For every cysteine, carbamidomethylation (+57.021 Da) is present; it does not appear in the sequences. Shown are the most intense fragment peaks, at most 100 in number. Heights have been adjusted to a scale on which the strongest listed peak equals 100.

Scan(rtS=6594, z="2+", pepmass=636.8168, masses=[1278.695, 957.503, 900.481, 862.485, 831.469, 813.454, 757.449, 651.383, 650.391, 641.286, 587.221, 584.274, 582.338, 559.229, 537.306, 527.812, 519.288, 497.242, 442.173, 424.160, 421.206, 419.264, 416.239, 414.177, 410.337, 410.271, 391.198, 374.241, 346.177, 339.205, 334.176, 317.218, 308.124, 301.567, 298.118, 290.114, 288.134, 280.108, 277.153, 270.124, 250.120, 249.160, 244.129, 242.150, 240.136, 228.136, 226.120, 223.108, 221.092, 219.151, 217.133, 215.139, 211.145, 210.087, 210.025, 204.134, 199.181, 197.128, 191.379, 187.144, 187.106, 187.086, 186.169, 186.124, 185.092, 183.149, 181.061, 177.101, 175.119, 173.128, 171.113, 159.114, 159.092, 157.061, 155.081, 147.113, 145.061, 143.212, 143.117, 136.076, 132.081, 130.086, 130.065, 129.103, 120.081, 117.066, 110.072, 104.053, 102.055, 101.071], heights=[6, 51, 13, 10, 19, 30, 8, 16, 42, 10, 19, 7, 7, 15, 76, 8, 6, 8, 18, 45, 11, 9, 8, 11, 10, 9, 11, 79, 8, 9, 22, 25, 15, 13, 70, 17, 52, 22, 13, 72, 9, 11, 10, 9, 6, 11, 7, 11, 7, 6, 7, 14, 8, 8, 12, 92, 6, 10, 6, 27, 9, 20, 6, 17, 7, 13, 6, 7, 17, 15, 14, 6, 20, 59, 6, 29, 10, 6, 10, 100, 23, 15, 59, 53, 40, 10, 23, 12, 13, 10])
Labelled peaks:
147.11 → y1
204.13 → y2
317.22 → y3
374.24 → y4
537.31 → y5
650.39 → y6
813.45 → y7
900.48 → y8
957.50 → y9
129.10 → y1-H2O
130.09 → y1-NH3
186.12 → y2-H2O
187.11 → y2-NH3
298.12 → b2-H2O
442.17 → b4-H2O
102.06 → a1
288.13 → a2
117.07 → internal GS-CO
143.12 → internal GI-CO
145.06 → internal GS
171.11 → internal GI
221.09 → internal YG
228.14 → internal GIG
249.16 → internal YL-CO
277.15 → internal YL
290.11 → internal GSY-H2O
308.12 → internal GSY
334.18 → internal LYG
391.20 → internal YGIG
421.21 → internal GSYL
497.24 → internal YLYG
136.08 → imm Y
159.09 → imm W
Assignment: EWGSYLYGIGK
P(correct): 0.99
Not ruled out: none
PTMs: none | Error: +0.3 ppm | Share of listed intensity explained: 54% | Source protein: BSD domain-containing protein (DPMN_044294, A0A9D4D206) | Precursor neutral mass: 1271.619 Da

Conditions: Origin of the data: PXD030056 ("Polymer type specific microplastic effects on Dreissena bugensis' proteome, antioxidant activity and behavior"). Taxonomy: Dreissena rostriformis bugensis. Peptides were generated by digestion with trypsin. Spectra were acquired on Q Exactive HF-X.